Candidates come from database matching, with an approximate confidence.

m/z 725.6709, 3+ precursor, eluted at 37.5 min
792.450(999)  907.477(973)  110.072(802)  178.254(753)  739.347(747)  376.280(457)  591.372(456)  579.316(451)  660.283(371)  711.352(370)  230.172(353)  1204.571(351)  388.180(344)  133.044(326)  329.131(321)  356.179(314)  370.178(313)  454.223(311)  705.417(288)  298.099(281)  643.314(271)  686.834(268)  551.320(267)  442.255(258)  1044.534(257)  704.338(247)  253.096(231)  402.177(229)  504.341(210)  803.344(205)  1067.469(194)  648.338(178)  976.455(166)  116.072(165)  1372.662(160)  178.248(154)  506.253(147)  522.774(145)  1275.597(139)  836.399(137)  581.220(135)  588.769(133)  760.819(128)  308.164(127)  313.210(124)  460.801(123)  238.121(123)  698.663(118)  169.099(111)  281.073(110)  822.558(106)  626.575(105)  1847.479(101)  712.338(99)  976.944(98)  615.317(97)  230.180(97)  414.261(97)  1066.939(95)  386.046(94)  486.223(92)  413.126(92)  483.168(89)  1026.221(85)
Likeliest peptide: (+229.16)-M(+15.99)EHC(+57.02)PAC(+57.02)HDSNSQK(+229.16) - 0.99
Backbone bonds with an ion: 11 of 13 | Protein: CsoR family transcriptional regulator (Dhaf_3728, B8FRI4) | Taxon: Desulfitobacterium hafniense | Measured neutral mass: 2173.991 Da | Order not shown by the fragments: M1-E2, P5-A6
Annotation: 110.072 = H immonium | 133.044 = C(cam) immonium | 169.099 = int PA | 230.172 = tag ion | 253.096 = int HD | 298.099 = int HC(+57.02) | 329.131 = int C(+57.02)PA | 376.280 = y1 | 402.177 = b4 2+ | 413.126 = int C(+57.02)HD | 442.255 = b2-CH4SO | 486.223 = b6 2+ | 504.341 = y2 | 506.253 = b2 | 522.774 = y7 2+ | 579.316 = b3-CH4SO | 581.220 = int PAC(+57.02)HD | 591.372 = y3 | 615.317 = a3 | 643.314 = b3 | 686.834 = y10 2+ | 704.338 = parent-CH4SO 3+ | 705.417 = y4 | 739.347 = b4-CH4SO | 792.450 = y5 | 803.344 = b4 | 836.399 = b5-CH4SO | 907.477 = y6 | 1044.534 = y7 | 1067.469 = b7-CH4SO | 1204.571 = y8 | 1372.662 = y10

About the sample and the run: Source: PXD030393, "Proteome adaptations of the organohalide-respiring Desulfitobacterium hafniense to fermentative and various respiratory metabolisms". The origin of the sample is Desulfitobacterium hafniense DCB-2. Recorded for this sample: strain: DCB-2; material: cells; extract: OFF-Gel peptide fraction; fraction: 07. Protease used: trypsin. Fragmentation by HCD; spectra measured on Orbitrap Fusion Lumos.